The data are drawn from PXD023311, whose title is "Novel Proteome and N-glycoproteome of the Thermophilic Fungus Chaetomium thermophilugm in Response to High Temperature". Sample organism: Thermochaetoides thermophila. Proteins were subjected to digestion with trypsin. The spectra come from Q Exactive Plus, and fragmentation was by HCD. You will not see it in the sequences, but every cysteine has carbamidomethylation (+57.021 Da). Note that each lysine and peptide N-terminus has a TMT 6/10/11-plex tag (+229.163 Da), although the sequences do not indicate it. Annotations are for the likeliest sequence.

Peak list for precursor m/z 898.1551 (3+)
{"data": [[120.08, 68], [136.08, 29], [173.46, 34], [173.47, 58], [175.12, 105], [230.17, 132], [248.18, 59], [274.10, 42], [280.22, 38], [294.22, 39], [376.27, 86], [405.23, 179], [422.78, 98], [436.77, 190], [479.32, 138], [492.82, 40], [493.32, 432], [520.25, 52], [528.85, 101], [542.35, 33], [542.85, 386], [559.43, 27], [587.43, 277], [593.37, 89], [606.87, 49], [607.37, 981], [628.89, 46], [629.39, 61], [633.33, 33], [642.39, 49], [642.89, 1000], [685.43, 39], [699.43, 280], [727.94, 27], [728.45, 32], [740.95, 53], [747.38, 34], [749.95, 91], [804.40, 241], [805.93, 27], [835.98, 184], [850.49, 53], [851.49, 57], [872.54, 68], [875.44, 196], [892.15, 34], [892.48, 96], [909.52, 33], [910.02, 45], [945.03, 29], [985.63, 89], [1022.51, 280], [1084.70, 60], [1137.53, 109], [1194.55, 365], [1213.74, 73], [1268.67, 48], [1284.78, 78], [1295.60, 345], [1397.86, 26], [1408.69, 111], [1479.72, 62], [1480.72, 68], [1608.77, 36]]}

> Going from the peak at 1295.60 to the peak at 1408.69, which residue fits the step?
The distance between the peaks is 113.09, which fits the residue mass of leucine or isoleucine (L/I), 113.08.

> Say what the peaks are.
175.12 -> y1, 405.23 -> y3, 520.25 -> y4, 633.33 -> y5, 747.38 -> y6, 804.40 -> y7, 875.44 -> y8, 1022.51 -> y9, 1137.53 -> y10, 1194.55 -> y11, 1295.60 -> y12, 1408.69 -> y13, 1479.72 -> y14, 1608.77 -> y15, 587.43 -> b1, 294.22 -> b1^2, 872.54 -> b4, 436.77 -> b4^2, 985.63 -> b5, 493.32 -> b5^2, 1084.70 -> b6, 542.85 -> b6^2, 1213.74 -> b7, 607.37 -> b7^2, 1284.78 -> b8, 642.89 -> b8^2, 1397.86 -> b9, 699.43 -> b9^2, 749.95 -> b10^2, 835.98 -> b12^2, 909.52 -> b13^2, 945.03 -> b14^2, 740.95 -> b10-H2O^2, 559.43 -> a1, 892.15 -> parent-H2O^3, 892.48 -> parent-NH3^3, 274.10 -> TGD internal, 120.08 -> imm(F), 230.17 -> cleaved tag, 910.02 -> b13^2+i, 1480.72 -> y14+i

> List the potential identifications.
* KPGMLVEALTGDFAGNLDMVR: firm, 99%

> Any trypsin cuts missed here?
Missed sites: 0.